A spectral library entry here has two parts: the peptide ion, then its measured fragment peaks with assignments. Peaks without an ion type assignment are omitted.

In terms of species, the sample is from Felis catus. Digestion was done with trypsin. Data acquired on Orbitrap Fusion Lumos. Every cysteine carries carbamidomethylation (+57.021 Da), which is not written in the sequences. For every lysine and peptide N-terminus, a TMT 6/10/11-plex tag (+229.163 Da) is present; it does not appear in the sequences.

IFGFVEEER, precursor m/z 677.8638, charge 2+
102.055 (20) [imm(E)]
112.087 (7) [imm(R-NH3)]
120.080 (21) [imm(F)]
175.118 (40) [y1]
230.170 (100) [intact tag]
304.161 (39) [y2]
315.258 (20) [a1]
343.254 (33) [b1]
416.177 (9) [y3-NH3]
490.322 (13) [b2]
694.409 (27) [b4]
793.477 (22) [b5]
865.411 (16) [y7]
922.521 (30) [b6]
1012.468 (40) [y8]
1051.565 (24) [b7]
1180.592 (11) [b8]
Match probability: 99%